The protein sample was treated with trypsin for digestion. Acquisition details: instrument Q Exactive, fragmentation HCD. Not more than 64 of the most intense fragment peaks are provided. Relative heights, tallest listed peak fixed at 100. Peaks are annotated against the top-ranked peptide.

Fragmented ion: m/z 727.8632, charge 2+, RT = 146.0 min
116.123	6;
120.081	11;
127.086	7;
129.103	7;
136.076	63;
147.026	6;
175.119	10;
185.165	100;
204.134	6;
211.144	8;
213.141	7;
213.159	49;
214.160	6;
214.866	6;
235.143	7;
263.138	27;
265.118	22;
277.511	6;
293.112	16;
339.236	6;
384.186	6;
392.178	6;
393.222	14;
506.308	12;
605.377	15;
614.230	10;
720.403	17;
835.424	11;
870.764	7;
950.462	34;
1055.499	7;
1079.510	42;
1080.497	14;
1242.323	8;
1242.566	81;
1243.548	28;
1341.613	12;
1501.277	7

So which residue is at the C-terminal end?
R, arginine.

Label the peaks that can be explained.
y1 +R 175.119
y3 +AF 393.222
y4 +L 506.308
y5 +V 605.377
y6 +D 720.403
y7 +D 835.424
y8 +D 950.462
y9 +E 1079.510
y10 +Y 1242.566
y11 +V 1341.613
b2 +IV 213.159
a2 185.165
internal VY-CO 235.143
internal VY 263.138
internal YE-CO 265.118
internal YE 293.112
internal VYE 392.178
F immonium 120.081
Y immonium 136.076

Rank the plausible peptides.
IVYEDDDVLAFR
Certainty: 99%
Next best: none found